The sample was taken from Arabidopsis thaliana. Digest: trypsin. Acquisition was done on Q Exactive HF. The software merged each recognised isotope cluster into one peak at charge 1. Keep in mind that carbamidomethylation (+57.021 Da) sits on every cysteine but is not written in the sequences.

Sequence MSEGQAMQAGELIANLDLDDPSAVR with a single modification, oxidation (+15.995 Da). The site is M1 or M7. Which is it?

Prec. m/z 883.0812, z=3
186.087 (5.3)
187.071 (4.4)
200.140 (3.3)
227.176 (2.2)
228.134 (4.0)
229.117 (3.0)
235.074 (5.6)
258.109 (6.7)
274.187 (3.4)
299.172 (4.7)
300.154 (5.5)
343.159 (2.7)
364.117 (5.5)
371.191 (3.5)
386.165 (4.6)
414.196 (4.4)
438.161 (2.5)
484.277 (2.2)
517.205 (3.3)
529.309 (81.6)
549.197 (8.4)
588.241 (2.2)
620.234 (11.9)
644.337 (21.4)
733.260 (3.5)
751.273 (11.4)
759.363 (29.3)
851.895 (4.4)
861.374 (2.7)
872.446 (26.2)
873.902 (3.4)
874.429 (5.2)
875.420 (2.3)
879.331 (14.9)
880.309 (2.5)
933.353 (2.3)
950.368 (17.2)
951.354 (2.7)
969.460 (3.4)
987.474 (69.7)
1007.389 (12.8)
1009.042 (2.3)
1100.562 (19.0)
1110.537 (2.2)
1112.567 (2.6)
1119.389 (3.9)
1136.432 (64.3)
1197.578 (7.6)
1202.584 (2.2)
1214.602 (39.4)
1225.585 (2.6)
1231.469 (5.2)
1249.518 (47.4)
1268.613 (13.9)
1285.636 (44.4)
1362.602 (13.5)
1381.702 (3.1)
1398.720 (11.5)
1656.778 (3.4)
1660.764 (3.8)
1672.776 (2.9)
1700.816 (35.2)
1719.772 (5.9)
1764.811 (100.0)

Checked against b2 at 235.074, b5 at 549.197 and b6 at 620.234: M1 fits, no fit for M7. Answer: M1 (M(+15.99)SEGQAMQAGELIANLDLDDPSAVR).

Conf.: 99%
Explained peaks: internal-GQ = 186.09; internal-EG = 187.07; internal-NL-CO = 200.14; internal-LI = 227.18; internal-NL = 228.13; internal-LD = 229.12; b2 = 235.07; internal-AGE = 258.11; y2 = 274.19; internal-IAN = 299.17; internal-GEL = 300.15; internal-NLD = 343.16; b3 = 364.12; internal-AGEL = 371.19; internal-EGQA = 386.17; internal-ANLD = 414.20; y5 = 529.31; b5 = 549.20; b6 = 620.23; y6 = 644.34; b7-H2O = 733.26; b7 = 751.27; y7 = 759.36; y8 = 872.45; b8 = 879.33; b9 = 950.37; y9-H2O = 969.46; y9 = 987.47; b10 = 1007.39; y10 = 1100.56; b11 = 1136.43; y11-NH3 = 1197.58; y11 = 1214.60; b12 = 1249.52; y12-NH3 = 1268.61; y12 = 1285.64; b13 = 1362.60; y13-NH3 = 1381.70; y13 = 1398.72; b16 = 1660.76